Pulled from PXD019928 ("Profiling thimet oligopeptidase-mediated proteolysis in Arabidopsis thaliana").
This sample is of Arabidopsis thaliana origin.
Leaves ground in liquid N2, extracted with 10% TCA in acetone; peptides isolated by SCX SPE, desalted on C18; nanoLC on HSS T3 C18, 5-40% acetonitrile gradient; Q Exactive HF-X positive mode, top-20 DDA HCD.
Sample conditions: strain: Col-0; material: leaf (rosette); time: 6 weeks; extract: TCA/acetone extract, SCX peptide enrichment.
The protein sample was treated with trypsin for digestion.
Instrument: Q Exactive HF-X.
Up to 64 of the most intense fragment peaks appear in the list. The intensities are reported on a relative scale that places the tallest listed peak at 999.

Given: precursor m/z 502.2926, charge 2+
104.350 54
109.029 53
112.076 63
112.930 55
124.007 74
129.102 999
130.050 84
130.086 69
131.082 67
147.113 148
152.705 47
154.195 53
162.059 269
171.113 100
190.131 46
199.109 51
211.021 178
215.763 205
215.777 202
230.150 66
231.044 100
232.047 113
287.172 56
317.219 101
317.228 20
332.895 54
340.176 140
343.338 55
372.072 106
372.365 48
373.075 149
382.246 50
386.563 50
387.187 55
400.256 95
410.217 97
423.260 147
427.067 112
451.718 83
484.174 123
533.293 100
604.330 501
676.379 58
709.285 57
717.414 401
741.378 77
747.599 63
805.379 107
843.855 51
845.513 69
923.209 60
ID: GTKIASEGLK
Probability: 0.99
Lower-ranked matches: none
Calculated mass: 1002.5710 Da | Cleavages seen: 6 of 9 | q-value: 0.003 | Observed mass: 1002.571 Da | Stretches of unproven order: G1-T2, S6-E7, G8-L9
Fragment ions:
mz,ion
129.102,y1-18
130.086,y1-17
131.082,a2
147.113,y1
287.172,b3
317.219,y3
382.246,b4-18
387.187,internal SEGL
400.256,b4
423.260,y8^2
533.293,y5
604.330,y6
717.414,y7
845.513,y8